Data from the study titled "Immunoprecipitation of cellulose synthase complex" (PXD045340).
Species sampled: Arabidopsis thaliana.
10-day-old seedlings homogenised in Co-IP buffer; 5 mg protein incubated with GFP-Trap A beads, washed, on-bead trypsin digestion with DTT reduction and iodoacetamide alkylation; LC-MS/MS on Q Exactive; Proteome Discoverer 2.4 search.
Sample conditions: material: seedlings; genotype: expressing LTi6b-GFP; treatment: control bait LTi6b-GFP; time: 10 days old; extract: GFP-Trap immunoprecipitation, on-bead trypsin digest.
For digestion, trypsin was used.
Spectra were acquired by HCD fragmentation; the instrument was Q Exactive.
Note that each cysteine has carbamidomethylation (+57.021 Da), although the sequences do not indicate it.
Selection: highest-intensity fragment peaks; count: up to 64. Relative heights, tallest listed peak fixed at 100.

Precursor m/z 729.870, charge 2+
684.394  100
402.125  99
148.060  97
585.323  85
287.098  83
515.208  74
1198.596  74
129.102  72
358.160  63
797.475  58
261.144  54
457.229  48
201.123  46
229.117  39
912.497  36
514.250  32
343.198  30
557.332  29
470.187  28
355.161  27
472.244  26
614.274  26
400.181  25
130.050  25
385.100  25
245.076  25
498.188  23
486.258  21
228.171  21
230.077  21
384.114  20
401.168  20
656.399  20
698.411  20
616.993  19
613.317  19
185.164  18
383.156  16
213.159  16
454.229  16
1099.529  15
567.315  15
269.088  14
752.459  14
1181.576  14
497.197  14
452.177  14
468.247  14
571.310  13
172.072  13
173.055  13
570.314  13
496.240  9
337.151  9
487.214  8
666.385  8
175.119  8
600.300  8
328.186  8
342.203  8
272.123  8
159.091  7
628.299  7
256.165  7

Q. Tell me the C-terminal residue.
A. Glutamate (E).

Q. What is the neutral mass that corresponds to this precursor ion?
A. 1457.725 Da [(m/z − 1.00728) × 2].

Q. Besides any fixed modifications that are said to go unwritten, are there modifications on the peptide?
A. Negative.

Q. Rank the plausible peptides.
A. VKDEIVLDGNDIE (0.99)

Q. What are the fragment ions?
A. b6 at 684.394, int(DGND) at 402.125, y1 at 148.060, b5 at 585.323, int(DGN) at 287.098, b11 at 1198.596, y3-H2O at 358.160, b7 at 797.475, y2 at 261.144, int(DEIV) at 457.229, b8 at 912.497, b3 at 343.198, a5 at 557.332, b4 at 472.244, int(LDGN) at 400.181, y1-H2O at 130.050, int(KDEI) at 486.258, b2 at 228.171, a6 at 656.399, b4-H2O at 454.229, b5-H2O at 567.315, b11-NH3 at 1181.576, b6-H2O at 666.385, int(VLD) at 328.186, int(EIV) at 342.203

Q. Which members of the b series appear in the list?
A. b2, b3, b4, b5, b6, b7, b8 and b11.

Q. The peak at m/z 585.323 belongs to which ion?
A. m/z 585.323 represents b5, namely the first 5 residues (VKDEI), charge 1+.